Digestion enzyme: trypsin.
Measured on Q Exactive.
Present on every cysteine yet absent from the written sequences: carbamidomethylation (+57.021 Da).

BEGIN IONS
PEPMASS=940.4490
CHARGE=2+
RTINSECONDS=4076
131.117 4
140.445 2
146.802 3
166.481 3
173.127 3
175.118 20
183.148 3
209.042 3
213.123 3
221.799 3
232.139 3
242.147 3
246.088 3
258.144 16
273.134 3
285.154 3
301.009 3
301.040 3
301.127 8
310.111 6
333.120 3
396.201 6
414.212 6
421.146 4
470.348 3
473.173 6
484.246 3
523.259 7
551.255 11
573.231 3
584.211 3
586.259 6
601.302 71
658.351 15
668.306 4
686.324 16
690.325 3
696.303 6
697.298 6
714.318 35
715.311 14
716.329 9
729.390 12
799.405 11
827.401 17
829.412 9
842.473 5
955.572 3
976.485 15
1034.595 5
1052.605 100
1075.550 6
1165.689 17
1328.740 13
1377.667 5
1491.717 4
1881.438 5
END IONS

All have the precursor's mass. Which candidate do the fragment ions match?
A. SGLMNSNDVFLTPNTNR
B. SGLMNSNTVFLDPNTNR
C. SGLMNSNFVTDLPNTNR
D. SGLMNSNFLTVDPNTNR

B, SGLMNSNTVFLDPNTNR. Matched fragment ions of the b and y series: 5 for A, 9 for B, 6 for C and 6 for D.

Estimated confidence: 99%
Ions assigned: y1 175.118 | b3 258.144 | MNS internal 333.120 | b6-NH3 573.231 | y5 601.302 | y6 716.329 | y7 829.412 | y8 976.485 | y9 1075.550 | y12 1377.667 | y13 1491.717